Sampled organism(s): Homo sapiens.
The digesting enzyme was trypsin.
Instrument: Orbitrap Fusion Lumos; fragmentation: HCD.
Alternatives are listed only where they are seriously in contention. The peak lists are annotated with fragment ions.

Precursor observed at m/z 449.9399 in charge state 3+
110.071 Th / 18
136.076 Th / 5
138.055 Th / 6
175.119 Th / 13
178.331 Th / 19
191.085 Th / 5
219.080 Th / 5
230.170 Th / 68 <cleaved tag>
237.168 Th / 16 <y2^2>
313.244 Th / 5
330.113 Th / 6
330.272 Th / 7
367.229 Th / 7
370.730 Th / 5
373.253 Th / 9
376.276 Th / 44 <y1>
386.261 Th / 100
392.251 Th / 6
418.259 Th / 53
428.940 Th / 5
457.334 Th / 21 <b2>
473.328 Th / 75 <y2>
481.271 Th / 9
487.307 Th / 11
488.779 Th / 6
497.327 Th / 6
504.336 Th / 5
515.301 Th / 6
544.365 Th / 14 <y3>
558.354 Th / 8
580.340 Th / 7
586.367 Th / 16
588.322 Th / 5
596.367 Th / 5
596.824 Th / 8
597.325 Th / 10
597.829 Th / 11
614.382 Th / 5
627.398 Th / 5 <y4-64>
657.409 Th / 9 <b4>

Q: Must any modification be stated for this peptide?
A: Yes, report a TMT 6/10/11-plex tag on K2, oxidation on M5 and a TMT 6/10/11-plex tag on K8.

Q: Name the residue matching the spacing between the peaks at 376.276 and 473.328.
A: A difference of 97.052 is observed; it matches proline (P), residue mass 97.053.

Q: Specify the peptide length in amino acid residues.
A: Residues: 8.

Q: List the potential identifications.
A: VK[TMT6plex]EAM[Oxidation]APK[TMT6plex] [99%]

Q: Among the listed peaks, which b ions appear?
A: b2 and b4.